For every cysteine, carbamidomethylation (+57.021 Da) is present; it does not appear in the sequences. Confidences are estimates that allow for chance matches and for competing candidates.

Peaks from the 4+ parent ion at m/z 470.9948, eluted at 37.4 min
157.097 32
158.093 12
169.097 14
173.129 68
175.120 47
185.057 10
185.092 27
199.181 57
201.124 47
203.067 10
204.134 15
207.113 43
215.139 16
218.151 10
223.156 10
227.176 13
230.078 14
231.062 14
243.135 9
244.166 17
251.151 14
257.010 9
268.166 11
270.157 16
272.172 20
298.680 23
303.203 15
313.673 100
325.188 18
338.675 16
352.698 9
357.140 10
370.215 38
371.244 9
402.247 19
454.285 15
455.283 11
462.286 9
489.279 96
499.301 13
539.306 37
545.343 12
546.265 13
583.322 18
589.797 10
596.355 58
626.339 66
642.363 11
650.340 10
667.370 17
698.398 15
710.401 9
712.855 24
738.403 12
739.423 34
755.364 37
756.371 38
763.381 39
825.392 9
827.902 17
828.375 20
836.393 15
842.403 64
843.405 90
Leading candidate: LLETTDRQDAAQHNLR (prob. 99%)
Modified residues: none | Theoretical neutral mass: 1879.9500 Da | Mass error: +0.0 ppm | Intensity explained: 20% | Cleavages seen: 8 of 15 | Residues whose order the peaks leave open: T5-A10, N14-L15
Fragment ions:
158.093 y1-NH3+
175.120 y1+
199.181 a2+
227.176 b2+
270.157 y4++
402.247 y3+
539.306 y4+
650.340 y5-NH3+
667.370 y5+
712.855 y12++
738.403 y6+
763.381 y13++
827.902 y14++

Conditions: organism=Bombyx mori. Conditions of this sample: material: whole animal; time: pupa, day 3 post-pupation; stage: pupa. Digestion enzyme: trypsin. Instrument: Orbitrap Exploris 480; fragmentation: HCD.